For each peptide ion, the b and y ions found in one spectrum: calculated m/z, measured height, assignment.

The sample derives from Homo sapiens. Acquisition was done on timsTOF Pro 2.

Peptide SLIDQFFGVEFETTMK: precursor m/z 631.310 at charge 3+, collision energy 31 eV
379.201 | 0.59 [y3]
429.234 | 0.49 [b4]
480.249 | 0.96 [y4]
521.250 | 0.86 [y9++]
557.293 | 0.60 [b5]
609.291 | 0.58 [y5]
668.318 | 0.28 [y11++]
704.361 | 0.97 [b6]
756.360 | 0.68 [y6]
846.403 | 0.72 [y14++]
851.430 | 0.39 [b7]
885.402 | 1.00 [y7]
908.451 | 0.67 [b8]
984.471 | 0.51 [y8]
1007.520 | 0.22 [b9]
1041.492 | 0.45 [y9]
1136.562 | 0.54 [b10]
1188.561 | 0.47 [y10]

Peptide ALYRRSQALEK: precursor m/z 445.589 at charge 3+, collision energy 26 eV
374.217 | 0.44 [b6++]
438.246 | 0.39 [b7++]
460.277 | 0.41 [y4]
473.764 | 0.51 [b8++]
504.293 | 0.38 [b4]
530.307 | 0.53 [b9++]
588.335 | 0.33 [y5]
594.828 | 1.00 [b10++]
632.362 | 0.42 [y10++]
675.367 | 0.47 [y6]
946.522 | 0.44 [b8]
987.569 | 0.33 [y8]
1188.648 | 0.13 [b10]

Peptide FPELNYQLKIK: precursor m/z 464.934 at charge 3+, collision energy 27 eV
374.171 | 0.86 [b3]
388.292 | 0.69 [y3]
487.255 | 0.69 [b4]
501.376 | 0.95 [y4]
567.303 | 1.00 [b9++]
623.364 | 0.73 [y10++]
892.420 | 0.53 [b7]

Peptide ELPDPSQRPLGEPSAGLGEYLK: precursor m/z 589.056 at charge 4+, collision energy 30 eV
423.260 | 0.16 [y3]
552.266 | 0.28 [b5]
552.303 | 0.15 [y4]
567.301 | 0.14 [b10++]
595.812 | 0.21 [b11++]
609.324 | 1.00 [y5]
639.298 | 0.11 [b6]
667.354 | 0.15 [y13++]
708.859 | 0.23 [b13++]
715.880 | 0.20 [y14++]
722.408 | 0.59 [y6]
752.376 | 0.36 [b14++]
779.430 | 0.24 [y7]
850.467 | 0.26 [y8]
950.002 | 0.23 [y18++]
1133.595 | 0.11 [b10]

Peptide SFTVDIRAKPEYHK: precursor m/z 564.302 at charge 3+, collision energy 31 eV
235.108 | 0.32 [b2]
284.172 | 0.34 [y2]
336.155 | 0.31 [b3]
447.235 | 0.30 [y3]
571.327 | 0.85 [y9++]
628.841 | 0.35 [y10++]
673.330 | 0.47 [y5]
678.375 | 0.51 [y11++]
728.899 | 1.00 [y12++]
802.433 | 0.42 [y13++]
872.462 | 0.23 [y7]
1028.564 | 0.21 [y8]

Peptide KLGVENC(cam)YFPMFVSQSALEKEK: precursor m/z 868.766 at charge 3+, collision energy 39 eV
533.293 | 0.45 [y4]
556.266 | 1.00 [b9++]
604.792 | 0.67 [b10++]
633.340 | 0.64 [y11++]
646.377 | 0.47 [y5]
698.861 | 0.07 [y12++]
717.414 | 0.48 [y6]
747.387 | 0.65 [y13++]
793.381 | 0.41 [b13++]
801.392 | 0.16 [b7]
804.446 | 0.21 [y7]
932.505 | 0.83 [y8]
964.456 | 0.60 [b8]
1019.537 | 0.74 [y9]
1111.524 | 0.67 [b9]
1118.605 | 0.72 [y10]
1165.071 | 0.44 [b20++]
1182.056 | 0.84 [y20++]
1265.674 | 0.19 [y11]
1493.767 | 0.30 [y13]

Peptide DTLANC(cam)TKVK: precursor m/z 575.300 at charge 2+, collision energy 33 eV
217.082 | 0.59 [b2]
330.166 | 0.39 [b3]
401.203 | 0.50 [b4]
475.324 | 0.34 [y4]
635.354 | 0.64 [y5]
749.397 | 0.93 [y6]
776.324 | 0.52 [b7]
820.435 | 1.00 [y7]
933.519 | 0.63 [y8]
1003.488 | 0.25 [b9]

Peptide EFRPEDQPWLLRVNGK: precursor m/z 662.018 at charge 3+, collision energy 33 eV
387.674 | 0.48 [b6++]
451.704 | 0.83 [b7++]
530.272 | 0.62 [b4]
541.827 | 1.00 [y9++]
573.347 | 0.47 [y5]
663.370 | 0.60 [y11++]
686.431 | 0.23 [y6]
774.342 | 0.52 [b6]
776.418 | 0.66 [y13++]
799.515 | 0.99 [y7]
890.960 | 0.30 [b14++]
902.400 | 0.31 [b7]
919.471 | 0.86 [b15++]
1082.647 | 0.05 [y9]

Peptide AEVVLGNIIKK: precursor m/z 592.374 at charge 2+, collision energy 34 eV
201.087 | 0.21 [b2]
275.208 | 0.34 [y2]
300.155 | 0.61 [b3]
388.292 | 0.33 [y3]
399.224 | 0.19 [b4]
501.376 | 0.20 [y4]
512.308 | 0.20 [b5]
615.419 | 0.09 [y5]
672.440 | 1.00 [y6]
683.372 | 0.27 [b7]
785.524 | 0.84 [y7]
796.456 | 0.27 [b8]
884.593 | 0.68 [y8]
983.661 | 0.25 [y9]
1112.704 | 0.29 [y10]

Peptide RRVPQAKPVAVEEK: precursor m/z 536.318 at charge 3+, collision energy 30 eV
276.155 | 0.50 [y2]
354.717 | 0.58 [b6++]
405.198 | 0.34 [y3]
418.764 | 1.00 [b7++]
504.266 | 0.26 [y4]
509.331 | 0.38 [b4]
516.825 | 0.84 [b9++]
552.343 | 0.90 [b10++]
575.304 | 0.67 [y5]
601.878 | 0.92 [b11++]
666.399 | 0.84 [b12++]
708.426 | 0.55 [b6]
730.920 | 0.59 [b13++]
771.425 | 0.23 [y7]
836.521 | 0.47 [b7]

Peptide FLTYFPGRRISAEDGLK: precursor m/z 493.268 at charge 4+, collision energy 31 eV
317.218 | 0.66 [y3]
432.245 | 0.31 [y4]
632.325 | 0.47 [y6]
649.862 | 0.63 [y12++]
705.388 | 0.82 [b12++]
719.357 | 0.50 [y7]
723.397 | 1.00 [y13++]
769.392 | 0.87 [b6]
769.909 | 0.74 [b13++]
827.423 | 0.44 [b14++]
855.452 | 0.17 [y15++]
982.515 | 0.14 [b8]

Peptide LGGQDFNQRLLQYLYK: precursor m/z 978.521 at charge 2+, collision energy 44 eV
310.176 | 0.90 [y2]
423.260 | 0.85 [y3]
471.220 | 0.65 [b5]
586.324 | 1.00 [y4]
714.382 | 0.42 [y5]
1016.491 | 0.45 [b9]
1096.651 | 0.39 [y8]
1129.575 | 0.43 [b10]
1242.659 | 0.38 [b11]
1338.753 | 0.09 [y10]
1370.718 | 0.71 [b12]
1533.781 | 0.78 [b13]
1646.865 | 0.85 [b14]

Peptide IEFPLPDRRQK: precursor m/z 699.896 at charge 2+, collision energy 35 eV
243.134 | 0.42 [b2]
390.202 | 0.56 [b3]
587.374 | 0.71 [y4]
600.339 | 0.93 [b5]
702.401 | 1.00 [y5]
812.419 | 0.70 [b7]
912.537 | 0.31 [y7]
968.520 | 0.15 [b8]
1009.590 | 0.48 [y8]

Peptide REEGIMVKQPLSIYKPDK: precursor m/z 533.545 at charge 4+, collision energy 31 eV
359.193 | 0.47 [y3]
425.737 | 0.97 [y7++]
472.215 | 0.58 [b4]
487.287 | 0.61 [y4]
536.284 | 1.00 [b9++]
584.811 | 0.58 [b10++]
716.340 | 0.64 [b6]
815.408 | 0.88 [b7]
850.467 | 0.62 [y7]
943.503 | 0.28 [b8]
1060.604 | 0.50 [y9]